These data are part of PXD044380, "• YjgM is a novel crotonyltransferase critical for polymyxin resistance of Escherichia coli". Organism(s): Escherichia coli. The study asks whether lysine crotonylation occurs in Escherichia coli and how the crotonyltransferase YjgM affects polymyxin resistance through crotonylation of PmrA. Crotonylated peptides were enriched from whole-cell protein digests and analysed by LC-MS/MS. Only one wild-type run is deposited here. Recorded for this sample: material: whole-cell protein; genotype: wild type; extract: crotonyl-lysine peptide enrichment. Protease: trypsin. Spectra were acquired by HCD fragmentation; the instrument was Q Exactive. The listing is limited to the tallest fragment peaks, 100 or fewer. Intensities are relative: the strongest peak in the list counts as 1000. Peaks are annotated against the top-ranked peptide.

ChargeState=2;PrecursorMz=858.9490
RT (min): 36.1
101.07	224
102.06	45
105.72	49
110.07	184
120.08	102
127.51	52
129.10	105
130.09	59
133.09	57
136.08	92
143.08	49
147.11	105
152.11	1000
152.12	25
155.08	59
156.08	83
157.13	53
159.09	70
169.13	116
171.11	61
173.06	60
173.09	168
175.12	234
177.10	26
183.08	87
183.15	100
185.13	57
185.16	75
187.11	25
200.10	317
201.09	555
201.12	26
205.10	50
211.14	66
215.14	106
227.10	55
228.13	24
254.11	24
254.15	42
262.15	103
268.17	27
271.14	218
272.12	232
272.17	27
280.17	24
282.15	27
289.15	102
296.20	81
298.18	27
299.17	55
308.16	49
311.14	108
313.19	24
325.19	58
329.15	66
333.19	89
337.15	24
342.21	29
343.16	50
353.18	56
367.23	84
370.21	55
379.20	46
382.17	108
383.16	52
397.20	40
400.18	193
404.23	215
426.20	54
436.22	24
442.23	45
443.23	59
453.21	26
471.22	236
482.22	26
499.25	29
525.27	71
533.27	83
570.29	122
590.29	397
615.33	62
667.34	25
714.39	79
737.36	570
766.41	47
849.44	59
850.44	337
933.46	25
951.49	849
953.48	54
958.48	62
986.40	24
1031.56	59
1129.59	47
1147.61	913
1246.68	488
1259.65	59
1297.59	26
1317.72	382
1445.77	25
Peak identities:
  175.12 y1
  262.15 y2
  333.19 y3
  404.23 y4
  533.27 y5
  590.29 y6
  737.36 y7
  850.44 y8
  951.49 y9
  1147.61 y10
  1246.68 y11
  1317.72 y12
  1445.77 y13
  201.09 b2
  272.12 b3
  400.18 b4
  471.22 b5
  570.29 b6
  766.41 b7
  615.33 y11-NH3++
  714.39 y13-H2O++
  183.08 b2-H2O
  254.11 b3-H2O
  382.17 b4-H2O
  383.16 b4-NH3
  453.21 b5-H2O
  173.09 a2
  443.23 a5
  143.08 int(AA)
  171.11 int(AV)
  177.10 int(FG-CO)
  200.10 int(AQ)
  205.10 int(FG)
  215.14 int(TI)
  271.14 int(AQA)
  280.17 int(K[+68.0262]T-H2O)
  296.20 int(VK[+68.0262])
  298.18 int(K[+68.0262]T)
  299.17 int(QAV)
  311.14 int(EAQ-H2O)
  329.15 int(EAQ)
  367.23 int(AVK[+68.0262])
  370.21 int(AQAV)
  101.07 imm Q
  102.06 imm E
  120.08 imm F
Top hit: AEAQAVK[+68.0262]TIFGEAASR 99%
Modified residues: crotonylation on K7
Molecular formula: C75H121N21O25
Mass error: -0.5 ppm
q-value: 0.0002
From protein: 3-oxoacyl-[acyl-carrier-protein] synthase 2 (fabF, P0AAI7)
Position in protein: 314-329
Organism: Escherichia coli
Neutral mass: 1715.883 Da
Order taken from the database: A1-E2